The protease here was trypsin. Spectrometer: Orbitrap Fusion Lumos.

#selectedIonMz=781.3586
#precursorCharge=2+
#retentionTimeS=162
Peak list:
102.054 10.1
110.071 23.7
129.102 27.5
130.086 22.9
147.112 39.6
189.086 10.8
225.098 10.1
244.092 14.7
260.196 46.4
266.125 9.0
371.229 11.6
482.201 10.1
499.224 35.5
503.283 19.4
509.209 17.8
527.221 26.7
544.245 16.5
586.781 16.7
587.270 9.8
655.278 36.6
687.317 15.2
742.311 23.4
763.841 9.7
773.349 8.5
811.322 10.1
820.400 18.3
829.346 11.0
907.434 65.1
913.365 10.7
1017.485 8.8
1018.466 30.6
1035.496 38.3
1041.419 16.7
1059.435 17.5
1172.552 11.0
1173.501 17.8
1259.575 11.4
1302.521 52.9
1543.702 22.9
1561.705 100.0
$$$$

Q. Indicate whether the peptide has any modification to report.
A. No, nothing to report.

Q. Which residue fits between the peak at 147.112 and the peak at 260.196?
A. The gap equals 113.084 and corresponds to leucine or isoleucine (L/I), which has a residue mass of 113.084.

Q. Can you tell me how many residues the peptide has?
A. Length: 14 residues.

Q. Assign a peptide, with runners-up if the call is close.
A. STNSHQSSTENELK
Probability correct: 99%

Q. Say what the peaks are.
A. 1561.705 is precursor, 907.434 is y8, 1302.521 is b12, 260.196 is y2, 147.112 is y1, 1035.496 is y9, 655.278 is b6, 499.224 is a5, 1018.466 is y9-NH3, 129.102 is y1-H2O, 527.221 is b5, 110.071 is Imm-H, 742.311 is b7, 130.086 is y1-NH3, 503.283 is y4, 820.400 is y7, 509.209 is b5-H2O, 1059.435 is b10, 586.781 is y10^2, 1041.419 is b10-H2O, 687.317 is y12^2, 244.092 is internal EN, 371.229 is y3-H2O, 1259.575 is y11, 829.346 is b8, 1172.552 is y10, 189.086 is b2, 913.365 is b9-NH3, 811.322 is b8-H2O, 102.054 is Imm-E, 225.098 is internal SH, 266.125 is internal HQ, 1017.485 is y9-H2O

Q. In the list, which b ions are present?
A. b2, b5, b6, b7, b8, b10 and b12.